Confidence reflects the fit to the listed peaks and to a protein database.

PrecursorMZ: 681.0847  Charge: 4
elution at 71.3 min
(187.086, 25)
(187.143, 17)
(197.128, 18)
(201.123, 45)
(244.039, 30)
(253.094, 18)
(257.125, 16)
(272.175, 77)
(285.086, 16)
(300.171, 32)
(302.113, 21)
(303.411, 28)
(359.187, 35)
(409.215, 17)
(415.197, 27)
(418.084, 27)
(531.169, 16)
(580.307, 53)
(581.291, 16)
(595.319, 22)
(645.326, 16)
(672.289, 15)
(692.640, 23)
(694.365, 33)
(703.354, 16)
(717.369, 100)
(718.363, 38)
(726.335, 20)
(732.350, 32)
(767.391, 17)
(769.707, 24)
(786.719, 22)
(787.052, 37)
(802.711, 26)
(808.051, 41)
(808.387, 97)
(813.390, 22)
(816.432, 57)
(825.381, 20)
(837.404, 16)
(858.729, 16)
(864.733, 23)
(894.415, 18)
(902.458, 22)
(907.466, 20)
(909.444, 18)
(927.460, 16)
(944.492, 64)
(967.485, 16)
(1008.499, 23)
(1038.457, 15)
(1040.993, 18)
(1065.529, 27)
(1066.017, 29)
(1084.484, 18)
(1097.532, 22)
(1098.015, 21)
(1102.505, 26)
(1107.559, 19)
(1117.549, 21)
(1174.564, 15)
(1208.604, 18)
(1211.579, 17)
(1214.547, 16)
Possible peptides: {"IWDLNM[+15.9949]ENRPVETYQVHEYLR": "99%"}
Modifications: oxidation on M6 | Molecular formula: C121H181N33O37S | Theoretical neutral mass: 2720.3017 Da | Error: +2.9 ppm | Share of listed intensity explained: 42% | Bonds covered: 11 of 20 | Source protein: Serine/threonine-protein phosphatase 2A 55 kDa regulatory subunit B alpha isoform (PPP2R2A, P63151) | Species: Homo sapiens | Observed mass: 2720.310 Da | Stretches of unproven order: I1-W2, N5-E7, N8-R9, P10-E12, E18-R21
Marked peaks: y5 = 717.369; y19+++ isotope = 808.387; a2 = 272.175; y7 = 944.492; y6 = 816.432; y4 = 580.307; y19+++ = 808.051; y5++ = 359.187; b2 = 300.171; b3 = 415.197; y18+++ = 769.707; y17++ = 1097.532; y14++ = 902.458; y8 = 1107.559; y9 = 1208.604; y12++ = 767.391; y19++ = 1211.579; y7-NH3 = 927.460

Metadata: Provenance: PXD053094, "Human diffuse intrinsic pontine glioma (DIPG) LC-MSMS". Species: Homo sapiens. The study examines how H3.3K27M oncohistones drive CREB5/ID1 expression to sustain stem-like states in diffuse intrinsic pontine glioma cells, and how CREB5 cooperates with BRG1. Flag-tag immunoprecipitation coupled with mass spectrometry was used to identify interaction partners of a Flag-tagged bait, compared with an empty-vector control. Sample details: material: anti-Flag immunoprecipitate from whole-cell lysate; extract: Flag affinity pull-down, SDS-PAGE gel bands. Proteins were cut into peptides with trypsin. Recorded with HCD fragmentation (instrument: Q Exactive HF).